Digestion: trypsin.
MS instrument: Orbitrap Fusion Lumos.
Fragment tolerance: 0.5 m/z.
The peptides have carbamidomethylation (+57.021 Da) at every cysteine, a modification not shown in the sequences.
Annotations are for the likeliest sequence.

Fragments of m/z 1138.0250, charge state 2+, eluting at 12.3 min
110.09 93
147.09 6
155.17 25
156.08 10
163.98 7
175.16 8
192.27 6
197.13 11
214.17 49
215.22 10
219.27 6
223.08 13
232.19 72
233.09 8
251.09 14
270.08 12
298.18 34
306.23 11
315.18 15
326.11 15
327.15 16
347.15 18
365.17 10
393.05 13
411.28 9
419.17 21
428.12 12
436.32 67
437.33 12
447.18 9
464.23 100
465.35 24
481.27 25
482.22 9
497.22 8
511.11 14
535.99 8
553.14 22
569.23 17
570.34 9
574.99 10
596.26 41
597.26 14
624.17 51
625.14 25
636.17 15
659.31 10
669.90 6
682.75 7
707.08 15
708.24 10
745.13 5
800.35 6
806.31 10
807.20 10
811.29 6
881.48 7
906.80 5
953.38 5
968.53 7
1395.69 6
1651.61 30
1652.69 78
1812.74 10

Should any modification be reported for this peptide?
No reportable modification.

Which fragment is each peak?
175.16 y1, 232.19 y2, 347.15 y3, 636.17 y5, 707.08 y6, 806.31 y7, 953.38 y8, 1651.61 y15, 906.80 y16++, 327.15 b3, 464.23 b4, 624.17 b5, 881.48 b7, 197.13 b2-NH3, 447.18 b4-NH3, 436.32 a4, 596.26 a5, 214.17 b2 or y2-H2O, 110.09 imm H, 465.35 b4 iso1, 625.14 b5 iso1

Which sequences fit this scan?
VNIHCPCGLVTAFVACEDGR - secure

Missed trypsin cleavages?
Missed sites: 0.

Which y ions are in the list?
y1, y2, y3, y5, y6, y7, y8, y15 and y16.

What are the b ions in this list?
b3, b4, b5 and b7.

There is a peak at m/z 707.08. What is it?
The m/z 707.08 peak is y6, meaning the last 6 residues (ACEDGR), charge 1+.